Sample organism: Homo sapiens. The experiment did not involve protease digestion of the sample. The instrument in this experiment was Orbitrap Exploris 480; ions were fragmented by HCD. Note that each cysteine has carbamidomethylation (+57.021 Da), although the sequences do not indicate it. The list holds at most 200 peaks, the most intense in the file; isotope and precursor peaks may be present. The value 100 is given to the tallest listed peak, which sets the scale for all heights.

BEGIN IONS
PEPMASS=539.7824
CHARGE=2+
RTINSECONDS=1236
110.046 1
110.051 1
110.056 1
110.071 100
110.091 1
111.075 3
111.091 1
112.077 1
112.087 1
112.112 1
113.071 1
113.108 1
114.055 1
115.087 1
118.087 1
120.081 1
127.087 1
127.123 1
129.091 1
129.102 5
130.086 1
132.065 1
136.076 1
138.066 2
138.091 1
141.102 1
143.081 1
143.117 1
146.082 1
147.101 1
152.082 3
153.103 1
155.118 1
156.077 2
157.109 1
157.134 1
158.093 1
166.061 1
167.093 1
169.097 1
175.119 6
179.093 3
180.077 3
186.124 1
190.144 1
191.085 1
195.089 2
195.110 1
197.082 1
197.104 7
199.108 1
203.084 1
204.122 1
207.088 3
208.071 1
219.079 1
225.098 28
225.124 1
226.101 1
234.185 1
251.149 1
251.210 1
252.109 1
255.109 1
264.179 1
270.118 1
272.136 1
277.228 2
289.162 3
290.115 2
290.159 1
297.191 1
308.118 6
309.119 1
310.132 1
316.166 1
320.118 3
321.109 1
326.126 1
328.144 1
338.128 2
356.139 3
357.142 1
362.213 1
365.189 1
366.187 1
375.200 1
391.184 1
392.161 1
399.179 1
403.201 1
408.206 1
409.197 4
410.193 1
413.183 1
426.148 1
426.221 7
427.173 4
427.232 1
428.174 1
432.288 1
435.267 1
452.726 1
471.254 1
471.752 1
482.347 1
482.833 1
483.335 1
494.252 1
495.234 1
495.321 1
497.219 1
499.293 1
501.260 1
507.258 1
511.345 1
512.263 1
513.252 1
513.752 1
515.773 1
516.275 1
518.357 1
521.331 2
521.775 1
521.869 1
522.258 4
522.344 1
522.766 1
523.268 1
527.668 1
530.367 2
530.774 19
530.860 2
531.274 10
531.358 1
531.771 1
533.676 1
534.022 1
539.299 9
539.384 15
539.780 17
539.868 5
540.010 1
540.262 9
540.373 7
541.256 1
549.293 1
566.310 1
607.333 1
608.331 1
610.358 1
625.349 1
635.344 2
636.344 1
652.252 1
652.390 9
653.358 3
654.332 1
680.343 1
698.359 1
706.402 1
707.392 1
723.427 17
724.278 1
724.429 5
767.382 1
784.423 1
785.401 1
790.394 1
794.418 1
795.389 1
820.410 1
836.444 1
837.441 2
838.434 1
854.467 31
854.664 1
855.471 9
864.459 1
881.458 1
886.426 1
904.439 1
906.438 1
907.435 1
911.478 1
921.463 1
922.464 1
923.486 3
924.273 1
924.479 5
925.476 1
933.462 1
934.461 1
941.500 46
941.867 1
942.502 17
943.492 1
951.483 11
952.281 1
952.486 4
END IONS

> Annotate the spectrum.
{"175.12": "y1", "289.16": "y2", "426.22": "y3", "652.39": "y5", "723.43": "y6", "362.21": "y6 2+", "854.47": "y7", "941.50": "y8", "471.25": "y8 2+", "225.10": "b2", "356.14": "b3", "427.17": "b4", "904.44": "b8", "452.73": "b8 2+", "157.11": "y1-H2O", "158.09": "y1-NH3", "272.14": "y2-NH3", "409.20": "y3-NH3", "706.40": "y6-NH3", "837.44": "y7-NH3", "923.49": "y8-H2O", "924.48": "y8-NH3", "207.09": "b2-H2O", "338.13": "b3-H2O", "197.10": "a2", "328.14": "a3", "399.18": "a4", "530.77": "precursor-H2O 2+", "539.78": "precursor 2+", "191.09": "internal-SM-CO", "203.08": "internal-MA", "219.08": "internal-SM", "251.15": "internal-IH", "252.11": "internal-HN", "290.12": "internal-SMA", "403.20": "internal-SMAL", "110.07": "imm(H)", "112.09": "imm(R-NH3)", "111.08": "imm(H) iso1", "226.10": "b2 iso1", "357.14": "b3 iso1", "428.17": "b4 iso1", "471.75": "y8 2+ iso1", "531.27": "precursor-H2O 2+ iso1", "531.77": "precursor-H2O 2+ iso2", "724.43": "y6 iso1", "855.47": "y7 iso1", "925.48": "y8-NH3 iso1", "942.50": "y8 iso1"}

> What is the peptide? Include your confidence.
#1 HSMALIHNR - 99%

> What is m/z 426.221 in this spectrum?
The ion y3 gives the peak at m/z 426.221; it corresponds to the last 3 residues (HNR), charge 1+.

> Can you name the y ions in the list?
y1, y2, y3, y5, y6, y7 and y8.

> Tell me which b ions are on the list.
b2, b3, b4 and b8.

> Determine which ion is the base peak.
The peak at m/z 110.071 is the ion imm(H), which here means the immonium ion of histidine.